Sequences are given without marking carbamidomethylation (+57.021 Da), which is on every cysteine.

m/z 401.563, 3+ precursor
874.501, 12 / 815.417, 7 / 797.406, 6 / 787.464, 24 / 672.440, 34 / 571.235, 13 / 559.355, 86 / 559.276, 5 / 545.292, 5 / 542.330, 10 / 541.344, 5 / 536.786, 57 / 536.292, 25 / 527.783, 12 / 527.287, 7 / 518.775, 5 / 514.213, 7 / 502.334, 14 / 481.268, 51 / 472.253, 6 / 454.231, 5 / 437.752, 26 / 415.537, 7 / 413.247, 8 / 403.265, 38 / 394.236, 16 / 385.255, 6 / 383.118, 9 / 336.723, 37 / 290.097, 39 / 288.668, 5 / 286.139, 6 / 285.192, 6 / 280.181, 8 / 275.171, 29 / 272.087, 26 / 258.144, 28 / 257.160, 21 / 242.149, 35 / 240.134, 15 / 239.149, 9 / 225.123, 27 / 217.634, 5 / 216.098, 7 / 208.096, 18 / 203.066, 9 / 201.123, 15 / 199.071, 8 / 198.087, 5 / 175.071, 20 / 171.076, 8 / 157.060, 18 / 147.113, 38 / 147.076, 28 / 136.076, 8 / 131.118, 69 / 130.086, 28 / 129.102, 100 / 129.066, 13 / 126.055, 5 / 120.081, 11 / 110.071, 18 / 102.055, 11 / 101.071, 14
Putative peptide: LQSSDLGVKQK (prob. 99%)
Molecular formula: C51H91N15O18 | Monoisotopic mass: 1201.6667 Da | Intensity explained: 76% | Bonds covered: 10 of 10 | Protein match: Protein RUFY3 (RUFY3, Q7L099) | Taxon: Homo sapiens | Precursor neutral mass: 1201.667 Da | Order not shown by the fragments: none
Interpreted peaks: 147.11 y1, 275.17 y2, 403.27 y3, 502.33 y4, 559.36 y5, 280.18 y5²⁺, 672.44 y6, 336.72 y6²⁺, 787.46 y7, 394.24 y7²⁺, 874.50 y8, 437.75 y8²⁺, 481.27 y9²⁺, 545.29 y10²⁺, 242.15 b2, 129.10 y1-H2O, 130.09 y1-NH3, 257.16 y2-H2O, 258.14 y2-NH3, 385.26 y3-H2O, 542.33 y5-NH3, 536.29 y10-H2O²⁺, 536.79 y10-NH3²⁺, 225.12 b2-NH3, 514.21 b5-NH3, 147.08 int. SS-CO, 157.06 int. SS-H2O, 175.07 int. SS, 198.09 int. QS-H2O, 203.07 int. SD, 216.10 int. QS, 272.09 int. SSD-H2O, 285.19 int. GVK, 286.14 int. DLG, 290.10 int. SSD, 413.25 int. GVKQ, 101.07 imm. Q

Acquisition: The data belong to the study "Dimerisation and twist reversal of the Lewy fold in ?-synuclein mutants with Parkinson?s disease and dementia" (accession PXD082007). The sample material stems from Homo sapiens. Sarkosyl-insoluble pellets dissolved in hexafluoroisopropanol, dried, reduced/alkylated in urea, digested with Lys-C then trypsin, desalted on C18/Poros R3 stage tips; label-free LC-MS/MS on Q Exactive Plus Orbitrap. Sample details: material: brain; extract: sarkosyl-insoluble fraction; method: label-free LC-MS/MS, Q Exactive Plus. Enzymatic digestion was performed using trypsin. Fragmentation was done with HCD.